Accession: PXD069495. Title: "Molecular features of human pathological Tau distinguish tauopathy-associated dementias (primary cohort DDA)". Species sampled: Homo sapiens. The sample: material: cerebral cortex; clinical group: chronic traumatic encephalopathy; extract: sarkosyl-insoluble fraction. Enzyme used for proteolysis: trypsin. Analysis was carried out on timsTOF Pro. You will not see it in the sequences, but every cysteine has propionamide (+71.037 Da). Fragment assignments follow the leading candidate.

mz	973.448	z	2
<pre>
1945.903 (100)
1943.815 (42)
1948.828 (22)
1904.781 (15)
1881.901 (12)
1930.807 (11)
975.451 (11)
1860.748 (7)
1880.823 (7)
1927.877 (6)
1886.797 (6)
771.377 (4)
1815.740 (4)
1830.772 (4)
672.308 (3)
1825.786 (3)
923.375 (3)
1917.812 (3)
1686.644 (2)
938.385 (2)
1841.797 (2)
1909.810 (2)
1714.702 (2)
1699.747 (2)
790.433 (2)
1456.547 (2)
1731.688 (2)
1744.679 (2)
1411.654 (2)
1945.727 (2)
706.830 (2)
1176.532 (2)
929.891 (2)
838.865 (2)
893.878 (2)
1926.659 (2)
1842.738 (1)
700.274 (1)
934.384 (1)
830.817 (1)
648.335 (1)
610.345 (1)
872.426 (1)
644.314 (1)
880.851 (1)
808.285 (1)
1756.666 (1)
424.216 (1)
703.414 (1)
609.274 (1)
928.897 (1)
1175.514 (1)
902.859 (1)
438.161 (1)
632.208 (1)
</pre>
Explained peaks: 610.35 (y6); 1175.51 (y11); 1411.65 (y13); 672.31 (b6); 771.38 (b7); 872.43 (b8); 644.31 (a6); 1945.90 (precursor)
Interpretation: SGVYQHVTGEM[Oxidation]MGGHAIR, probability 50%; else SGVYQHVTGEMM[Oxidation]GGHAIR, probability 40%
These differ only in where the modification sits.
Protein's organism: Homo sapiens